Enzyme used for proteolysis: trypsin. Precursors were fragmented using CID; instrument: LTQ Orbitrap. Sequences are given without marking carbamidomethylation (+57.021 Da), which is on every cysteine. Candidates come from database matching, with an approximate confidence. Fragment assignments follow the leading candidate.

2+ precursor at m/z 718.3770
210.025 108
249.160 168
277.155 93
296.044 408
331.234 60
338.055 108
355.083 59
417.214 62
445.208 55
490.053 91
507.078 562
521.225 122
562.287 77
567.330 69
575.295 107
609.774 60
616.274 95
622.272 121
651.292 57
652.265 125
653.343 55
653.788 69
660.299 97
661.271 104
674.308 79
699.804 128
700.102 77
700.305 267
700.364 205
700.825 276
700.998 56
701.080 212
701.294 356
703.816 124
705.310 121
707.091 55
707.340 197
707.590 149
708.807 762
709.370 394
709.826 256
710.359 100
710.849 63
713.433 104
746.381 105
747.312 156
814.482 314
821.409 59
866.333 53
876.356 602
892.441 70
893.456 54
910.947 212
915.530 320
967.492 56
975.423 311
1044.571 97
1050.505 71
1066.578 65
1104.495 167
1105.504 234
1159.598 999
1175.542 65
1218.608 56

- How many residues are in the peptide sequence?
  12 residues in total.

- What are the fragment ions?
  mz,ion
331.234,y3
713.433,y6
814.482,y7
915.530,y8
1044.571,y9
1159.598,y10
277.155,b2
521.225,b4
622.272,b5
1218.608,b10
705.310,b6-H2O
249.160,a2
709.370,parent-H2O²⁺
567.330,internal-PWVLA

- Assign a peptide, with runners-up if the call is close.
  YIDETTPWVLAK - confident

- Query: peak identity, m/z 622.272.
  You are looking at b5 at m/z 622.272, which corresponds to the first 5 residues (YIDET), charge 1+.

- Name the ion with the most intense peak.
  m/z 1159.598 is identified as y10, representing the last 10 residues (DETTPWVLAK), charge 1+.

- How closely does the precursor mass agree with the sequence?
  The calculated m/z is 718.3770, so the error is 0.0 ppm.